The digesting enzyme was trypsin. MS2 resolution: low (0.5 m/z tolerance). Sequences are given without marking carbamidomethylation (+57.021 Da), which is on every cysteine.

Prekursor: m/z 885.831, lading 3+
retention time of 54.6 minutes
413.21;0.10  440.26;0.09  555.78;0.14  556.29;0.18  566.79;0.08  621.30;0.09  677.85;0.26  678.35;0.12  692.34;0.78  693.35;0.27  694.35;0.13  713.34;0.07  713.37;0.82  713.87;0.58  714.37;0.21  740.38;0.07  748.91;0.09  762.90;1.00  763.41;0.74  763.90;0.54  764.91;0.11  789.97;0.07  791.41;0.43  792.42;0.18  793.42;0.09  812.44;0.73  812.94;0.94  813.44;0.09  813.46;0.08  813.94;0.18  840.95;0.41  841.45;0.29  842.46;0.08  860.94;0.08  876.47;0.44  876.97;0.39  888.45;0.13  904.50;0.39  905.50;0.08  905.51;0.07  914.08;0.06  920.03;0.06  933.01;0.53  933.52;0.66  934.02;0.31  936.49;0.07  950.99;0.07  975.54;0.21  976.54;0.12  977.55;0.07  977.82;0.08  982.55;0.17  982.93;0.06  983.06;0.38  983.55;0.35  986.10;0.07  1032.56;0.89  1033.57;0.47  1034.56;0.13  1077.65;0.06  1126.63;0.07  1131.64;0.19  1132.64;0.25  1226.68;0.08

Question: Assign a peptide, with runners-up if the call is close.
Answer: IAEVYHGRLAMLAVVGALVPDYLGK, probability 0.99

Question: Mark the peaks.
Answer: 413.21 b4; 556.29 b10++; 621.30 b11++; 677.85 b12++; 692.34 y6; 693.35 y6 isotope; 713.87 b13++; 762.90 b14++; 791.41 y7; 792.42 y7 isotope; 812.94 b15++; 840.95 b16++; 876.47 b17++; 904.50 y8; 905.50 y8 isotope; 933.52 b18++; 975.54 y9; 976.54 y9 isotope; 983.06 b19++; 1032.56 y10; 1033.57 y10 isotope; 1131.64 y11; 1226.68 b23++

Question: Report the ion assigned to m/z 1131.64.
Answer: The peak at m/z 1131.64 is the ion y11, which here means the last 11 residues (VGALVPDYLGK), charge 1+.